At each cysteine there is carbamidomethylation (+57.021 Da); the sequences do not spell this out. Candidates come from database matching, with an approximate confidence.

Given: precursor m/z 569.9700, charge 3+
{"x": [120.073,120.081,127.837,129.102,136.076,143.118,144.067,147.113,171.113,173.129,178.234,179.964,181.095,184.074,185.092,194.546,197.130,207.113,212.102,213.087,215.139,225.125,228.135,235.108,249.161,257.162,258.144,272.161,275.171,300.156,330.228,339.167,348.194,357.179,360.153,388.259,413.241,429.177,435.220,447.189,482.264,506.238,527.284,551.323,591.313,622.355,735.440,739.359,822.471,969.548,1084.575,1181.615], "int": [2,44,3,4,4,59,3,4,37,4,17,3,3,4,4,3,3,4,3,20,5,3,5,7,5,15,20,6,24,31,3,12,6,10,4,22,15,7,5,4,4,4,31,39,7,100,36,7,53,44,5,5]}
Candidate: AVELNPDFSIAYIQK
Match probability: 0.99
PTMs: none | Elemental formula: C79H122N18O24 | Precursor mass error: +0.1 ppm | Cleavages seen: 13 of 14 | Neutral mass: 1706.888 Da | Residues whose order the peaks leave open: A1-V2
Annotated peaks:
y1: 147.113
y2: 275.171
y3: 388.259
y4: 551.323
y5: 622.355
y6: 735.440
y7: 822.471
y8: 969.548
y9: 1084.575
y10: 1181.615
y10(2+): 591.313
b2: 171.113
b3: 300.156
b4: 413.241
b5: 527.284
b7: 739.359
y1-H2O: 129.102
y2-H2O: 257.162
y2-NH3: 258.144
a2: 143.118
a3: 272.161
internal-PD-CO: 185.092
internal-FS-CO: 207.113
internal-NP: 212.102
internal-PD: 213.087
internal-LN: 228.135
internal-FS: 235.108
internal-ELN-H2O: 339.167
internal-FSI: 348.194
internal-ELN: 357.179
internal-PDF: 360.153
internal-PDFS: 447.189
imm(F): 120.081
imm(Y): 136.076

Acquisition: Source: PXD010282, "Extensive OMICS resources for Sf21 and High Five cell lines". Species listed for the study: Spodoptera frugiperda and Trichoplusia ni. Recorded for this sample: strain: High Five; material: cells; extract: tryptic peptides, high pH reversed-phase prefractionated; method: MaxQuant Andromeda peak list, HCD FTMS. The digesting enzyme was trypsin. Note that fragments of known charge are reported as if singly charged.